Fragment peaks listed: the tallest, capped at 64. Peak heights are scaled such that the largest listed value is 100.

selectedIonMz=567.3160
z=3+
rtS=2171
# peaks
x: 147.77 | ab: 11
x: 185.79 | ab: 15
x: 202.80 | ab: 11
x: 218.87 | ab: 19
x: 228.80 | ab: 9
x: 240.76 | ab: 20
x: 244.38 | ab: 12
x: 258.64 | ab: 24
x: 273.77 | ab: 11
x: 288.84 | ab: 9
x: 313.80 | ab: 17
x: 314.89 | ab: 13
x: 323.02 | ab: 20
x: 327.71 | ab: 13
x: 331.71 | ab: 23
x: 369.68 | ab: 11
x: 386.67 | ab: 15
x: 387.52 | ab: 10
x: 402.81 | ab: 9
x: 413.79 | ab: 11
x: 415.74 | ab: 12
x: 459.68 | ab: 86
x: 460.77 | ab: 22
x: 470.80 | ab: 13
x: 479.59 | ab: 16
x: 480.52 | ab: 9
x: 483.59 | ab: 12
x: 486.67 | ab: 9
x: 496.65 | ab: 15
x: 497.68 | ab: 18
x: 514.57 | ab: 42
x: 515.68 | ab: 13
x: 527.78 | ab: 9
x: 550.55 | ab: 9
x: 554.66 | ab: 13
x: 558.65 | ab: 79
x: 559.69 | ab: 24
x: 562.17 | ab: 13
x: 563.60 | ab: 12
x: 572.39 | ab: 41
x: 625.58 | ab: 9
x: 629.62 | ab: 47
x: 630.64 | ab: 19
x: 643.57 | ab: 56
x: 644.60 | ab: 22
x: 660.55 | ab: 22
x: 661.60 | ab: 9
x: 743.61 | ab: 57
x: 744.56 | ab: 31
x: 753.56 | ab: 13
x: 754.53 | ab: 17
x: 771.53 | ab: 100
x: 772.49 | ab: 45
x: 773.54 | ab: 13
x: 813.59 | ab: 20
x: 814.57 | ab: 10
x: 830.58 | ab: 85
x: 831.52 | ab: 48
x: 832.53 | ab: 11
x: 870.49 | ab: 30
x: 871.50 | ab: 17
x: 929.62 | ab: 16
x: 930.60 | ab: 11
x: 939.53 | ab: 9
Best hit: KGQTVEQVSNAVGALAK 99%
Elemental formula: C72H126N22O25
Calculated mass: 1698.9264 Da
Bonds covered: 7 of 16
From protein: Myosin-2 (MYH2, Q9UKX2)
Protein positions: 416-432
Observed mass: 1698.926 Da
Specificity: one end was not made by the enzyme
Peak identities: 459.68 -> y5; 558.65 -> y6; 629.62 -> y7; 743.61 -> y8; 830.58 -> y9; 929.62 -> y10; 514.57 -> b5; 771.53 -> b7; 386.67 -> b7++; 479.59 -> b9++; 625.58 -> b6-H2O; 753.56 -> b7-H2O; 754.53 -> b7-NH3; 643.57 -> b6 or y13++; 460.77 -> y5 M+1; 515.68 -> b5 M+1; 559.69 -> y6 M+1; 630.64 -> y7 M+1; 744.56 -> y8 M+1; 772.49 -> b7 M+1; 831.52 -> y9 M+1; 930.60 -> y10 M+1

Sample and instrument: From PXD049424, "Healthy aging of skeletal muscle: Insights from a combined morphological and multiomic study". The sample was sourced from Homo sapiens. Cryosections lysed in SDS buffer with sonication, reduced (TCEP), alkylated (IAA), S-Trap trypsin digestion; nano-LC C18 120 min gradient, DIA acquisition on Orbitrap with iRT standards; MaxQuant library-based LFQ. Experimental condition: material: skeletal muscle biopsy; clinical group: healthy (no neuromuscular disorder); extract: whole tissue protein lysate, tryptic digest. The protease used was trypsin. MS instrument: Orbitrap Fusion Lumos | fragmentation: HCD. Fragment masses are of low resolution, good to about 0.5 m/z.